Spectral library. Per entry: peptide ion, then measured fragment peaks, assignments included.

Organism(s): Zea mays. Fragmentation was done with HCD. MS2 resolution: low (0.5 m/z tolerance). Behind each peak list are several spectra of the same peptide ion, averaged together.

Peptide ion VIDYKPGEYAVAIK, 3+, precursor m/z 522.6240
185.18	50	a2
226.22	2	?
260.26	5	y2
407.30	2	?
447.30	6	?
519.35	3	?
560.44	3	?
575.39	1	?
617.42	11	?
646.43	1	?
659.49	2	?
664.52	4	y6
677.64	17	y12^2+
688.44	17	a6
690.50	2	?
704.49	2	?
734.12	8	y13^2+
745.47	2	?
773.52	2	b7
801.52	9	?
802.54	2	?
803.54	1	?
850.58	6	y8
906.56	1	?
924.53	4	?
929.59	3	y9-H2O
947.62	100	y9
948.58	28	y9 iso1
1053.61	2	?
1075.68	3	y10
1076.69	1	y10 iso1
1136.63	1	b10
1207.67	2	a11
Confidence: secure